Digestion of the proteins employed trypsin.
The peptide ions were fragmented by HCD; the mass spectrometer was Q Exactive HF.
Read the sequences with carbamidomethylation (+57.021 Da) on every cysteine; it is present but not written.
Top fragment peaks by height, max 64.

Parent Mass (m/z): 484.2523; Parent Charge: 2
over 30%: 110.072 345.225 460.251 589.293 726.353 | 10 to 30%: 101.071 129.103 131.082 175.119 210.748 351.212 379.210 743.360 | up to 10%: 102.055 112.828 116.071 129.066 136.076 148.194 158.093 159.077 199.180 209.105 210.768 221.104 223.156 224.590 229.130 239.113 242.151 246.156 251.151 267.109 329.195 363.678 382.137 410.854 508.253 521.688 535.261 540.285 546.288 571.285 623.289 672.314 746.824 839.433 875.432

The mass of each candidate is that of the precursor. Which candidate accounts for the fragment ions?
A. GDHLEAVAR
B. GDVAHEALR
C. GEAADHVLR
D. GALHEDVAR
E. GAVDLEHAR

Option D, GALHEDVAR. Ion types: b and y; matched: 4 for A, 1 for B, 1 for C, 13 for D and 4 for E.

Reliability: almost certain
Identified fragments:
175.12,y1
246.16,y2
345.23,y3
460.25,y4
589.29,y5
726.35,y6
363.68,y6^2+
839.43,y7
129.07,b2
242.15,b3
379.21,b4
508.25,b5
623.29,b6
158.09,y1-NH3
229.13,y2-NH3
571.29,y5-H2O
101.07,a2
351.21,a4
223.16,int LH-CO
239.11,int HE-CO
251.15,int LH
267.11,int HE
382.14,int HED
102.06,immonium E
110.07,immonium H